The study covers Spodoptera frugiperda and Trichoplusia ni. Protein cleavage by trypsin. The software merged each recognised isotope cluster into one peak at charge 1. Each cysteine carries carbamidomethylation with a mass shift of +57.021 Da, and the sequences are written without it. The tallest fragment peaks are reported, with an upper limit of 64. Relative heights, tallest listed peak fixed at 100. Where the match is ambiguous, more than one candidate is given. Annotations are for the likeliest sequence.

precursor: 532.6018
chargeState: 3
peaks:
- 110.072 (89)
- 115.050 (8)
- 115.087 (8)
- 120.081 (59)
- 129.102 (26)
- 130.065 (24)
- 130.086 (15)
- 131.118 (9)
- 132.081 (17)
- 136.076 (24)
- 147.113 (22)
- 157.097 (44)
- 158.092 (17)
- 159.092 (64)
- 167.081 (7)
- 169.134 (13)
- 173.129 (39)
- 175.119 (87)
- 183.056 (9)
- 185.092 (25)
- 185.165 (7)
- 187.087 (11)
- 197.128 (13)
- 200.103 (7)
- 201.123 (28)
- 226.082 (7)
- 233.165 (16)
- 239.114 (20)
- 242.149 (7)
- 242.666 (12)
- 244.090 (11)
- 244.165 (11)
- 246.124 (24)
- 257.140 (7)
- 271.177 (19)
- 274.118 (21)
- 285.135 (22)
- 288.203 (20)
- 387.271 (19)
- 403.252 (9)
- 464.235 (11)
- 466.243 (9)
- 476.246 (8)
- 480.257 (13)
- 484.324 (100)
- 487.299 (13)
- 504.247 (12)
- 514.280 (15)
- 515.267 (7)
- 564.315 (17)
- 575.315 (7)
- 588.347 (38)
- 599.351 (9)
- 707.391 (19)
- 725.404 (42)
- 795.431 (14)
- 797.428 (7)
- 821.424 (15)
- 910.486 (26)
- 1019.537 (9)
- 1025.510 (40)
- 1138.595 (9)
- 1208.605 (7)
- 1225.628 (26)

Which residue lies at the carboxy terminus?
R (arginine).

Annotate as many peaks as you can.
110.072 = imm H; 157.097 = a2; 158.092 = y1-NH3; 159.092 = imm W; 167.081 = b2-H2O; 173.129 = SI-CO internal; 175.119 = y1; 185.092 = b2; 201.123 = SI internal; 239.114 = HT internal; 242.149 = QL internal; 246.124 = SW-CO internal; 274.118 = SW internal; 480.257 = HTQL internal; 487.299 = y4; 588.347 = y5; 707.391 = y6-H2O; 725.404 = y6; 910.486 = y8; 1025.510 = y9; 1138.595 = y10; 1208.605 = y11-NH3; 1225.628 = y11

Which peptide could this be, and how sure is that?
PSWSIDNAHTQLAR 98%

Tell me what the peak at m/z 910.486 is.
m/z 910.486: y8, the last 8 residues (NAHTQLAR), charge 1+.

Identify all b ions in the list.
b2.

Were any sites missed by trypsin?
It has none.